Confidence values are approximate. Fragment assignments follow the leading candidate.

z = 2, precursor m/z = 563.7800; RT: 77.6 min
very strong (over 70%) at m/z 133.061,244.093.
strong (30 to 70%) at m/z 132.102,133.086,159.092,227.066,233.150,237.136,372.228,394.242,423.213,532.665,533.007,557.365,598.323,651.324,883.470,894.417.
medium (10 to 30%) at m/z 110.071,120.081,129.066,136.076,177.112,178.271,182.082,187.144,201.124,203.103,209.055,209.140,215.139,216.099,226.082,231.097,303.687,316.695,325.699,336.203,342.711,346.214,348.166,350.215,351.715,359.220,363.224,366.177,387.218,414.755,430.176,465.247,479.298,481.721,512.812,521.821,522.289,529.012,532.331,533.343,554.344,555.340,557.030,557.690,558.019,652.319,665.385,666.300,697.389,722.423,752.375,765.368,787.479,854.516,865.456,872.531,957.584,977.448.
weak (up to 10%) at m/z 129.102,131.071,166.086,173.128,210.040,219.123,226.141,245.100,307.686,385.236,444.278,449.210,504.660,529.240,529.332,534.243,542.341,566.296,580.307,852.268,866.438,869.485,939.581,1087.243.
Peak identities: b2 244.093 | y2 233.150 | int. WVH 423.213 | y1 132.102 | y5 598.323 | b2-17 227.066 | b7 894.417 | y7 883.470 | imm(W) 159.092 | b6 765.368 | b5 666.300 | int. HVE 366.177 | y6 697.389 | imm(H) 110.071 | int. VHVE 465.247 | b2-18 226.082 | b3 430.176 | b8-18 977.448 | int. VHV 336.203 | int. HVE-18 348.166 | a2 216.099 | y2-18 215.139 | y7-18 865.456 | y5-18 580.307 | b4 529.240
Putative peptide: DQWVHVETL - very high
Modified residues: none
Precursor error: -0.0 ppm
Bond coverage: 7 of 8
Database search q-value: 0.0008
Measured neutral mass: 1125.545 Da
Residues whose order the peaks leave open: D1-Q2

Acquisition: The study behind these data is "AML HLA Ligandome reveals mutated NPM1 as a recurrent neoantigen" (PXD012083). This sample is of Homo sapiens origin. Experimental condition: clinical group: acute myeloid leukemia; extract: HLA-bound peptides (immunoprecipitation). Enzyme: none (no digestion step). These are HCD spectra.